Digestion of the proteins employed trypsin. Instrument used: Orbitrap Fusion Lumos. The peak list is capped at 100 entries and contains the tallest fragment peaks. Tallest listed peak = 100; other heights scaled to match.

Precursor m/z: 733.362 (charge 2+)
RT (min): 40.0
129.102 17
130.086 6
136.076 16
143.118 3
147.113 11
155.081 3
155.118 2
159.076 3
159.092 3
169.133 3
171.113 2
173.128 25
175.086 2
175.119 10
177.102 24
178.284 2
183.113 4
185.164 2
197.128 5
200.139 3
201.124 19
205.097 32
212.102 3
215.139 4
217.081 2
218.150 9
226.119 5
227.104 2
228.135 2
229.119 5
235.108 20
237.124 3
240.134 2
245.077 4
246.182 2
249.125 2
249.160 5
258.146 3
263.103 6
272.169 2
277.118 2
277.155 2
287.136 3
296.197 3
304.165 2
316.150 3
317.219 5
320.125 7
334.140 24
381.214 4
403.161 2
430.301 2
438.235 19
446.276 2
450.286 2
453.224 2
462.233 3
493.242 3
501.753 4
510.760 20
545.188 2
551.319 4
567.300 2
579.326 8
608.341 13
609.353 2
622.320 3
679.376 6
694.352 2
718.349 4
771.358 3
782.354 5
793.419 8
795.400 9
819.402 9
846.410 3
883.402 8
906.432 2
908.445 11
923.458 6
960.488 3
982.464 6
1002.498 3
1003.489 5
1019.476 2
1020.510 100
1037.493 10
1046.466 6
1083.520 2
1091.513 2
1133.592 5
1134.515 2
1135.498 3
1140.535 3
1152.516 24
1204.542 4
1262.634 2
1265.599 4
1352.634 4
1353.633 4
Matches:
  LSIN(deam)EDNAGIGYAK | almost certain, 99%
Modified residues: deamidation on N4; Bond coverage: 13 of 13; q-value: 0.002; Observed mass: 1464.709 Da
Peaks accounted for: 129.102 y1-H2O, 130.086 y1-NH3, 136.076 imm(Y), 147.113 y1, 173.128 a2, 183.113 b2-H2O, 200.139 y2-H2O, 201.124 b2, 218.150 y2, 228.135 int GIG, 296.197 b3-H2O, 316.150 int SIN(deam), 381.214 y3, 438.235 y4, 551.319 y5, 608.341 y6, 679.376 y7, 793.419 y8, 908.445 y9, 1019.476 y10-H2O, 1037.493 y10, 1134.515 y11-H2O, 1135.498 y11-NH3, 1152.516 y11, 1265.599 y12, 1352.634 y13, 1353.633 y13 isotope